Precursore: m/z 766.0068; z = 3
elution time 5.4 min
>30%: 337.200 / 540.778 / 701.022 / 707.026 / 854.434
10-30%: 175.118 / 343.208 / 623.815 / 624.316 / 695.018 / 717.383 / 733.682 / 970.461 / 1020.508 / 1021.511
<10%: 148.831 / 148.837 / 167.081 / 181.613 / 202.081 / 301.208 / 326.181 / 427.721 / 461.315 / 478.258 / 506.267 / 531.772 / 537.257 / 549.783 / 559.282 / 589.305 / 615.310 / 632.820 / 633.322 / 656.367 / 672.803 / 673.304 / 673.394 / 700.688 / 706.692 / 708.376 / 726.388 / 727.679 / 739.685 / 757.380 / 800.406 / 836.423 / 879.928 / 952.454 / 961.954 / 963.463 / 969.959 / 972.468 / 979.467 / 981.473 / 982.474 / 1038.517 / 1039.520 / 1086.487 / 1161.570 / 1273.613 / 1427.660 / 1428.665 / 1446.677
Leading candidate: (tmtpro)-RPDHSGGS(ph)PS(ph)PPTSEPAR - almost certain, 99%
Molecular formula: C83[13C]7H145N27[15N]2O37P2
Theoretical neutral mass: 2295.0007 Da
Explained intensity: 39%
Backbone bonds with an ion: 8 of 17
Source protein: Smad nuclear-interacting protein 1 (SNIP1, Q8TAD8)
Position in protein: 45-62
Organism: Homo sapiens
Neutral mass: 2294.999 Da
Order taken from the database: P2-D3, H4-G7, S8-S10, P12-T13, S14-E15, P16-A17
Matched peaks: y1 = 175.118, y3 = 343.208, y5 = 559.282, y7 = 757.380, y8 = 854.434, y8^2 = 427.721, b1 = 461.315, b3 = 673.394, b3^2 = 337.200, b7^2 = 506.267, y3-17 = 326.181, y8-18 = 836.423, y10-98 = 1020.508, b3-17 = 656.367, b8-98^2 = 540.778, b9-98^2 = 589.305, b10-98^2 = 672.803, int SGG = 202.081, b10-98^2 isotope = 673.304, y10-98 isotope = 1021.511

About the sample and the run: Origin (species): Homo sapiens. Recorded for this sample: strain: RPE1; material: cells; tmt mix: wild type and Cdh1 mutant, barasertib and untreated. Proteins were digested with trypsin. For these measurements the instrument was Orbitrap Eclipse and fragmentation was done by HCD.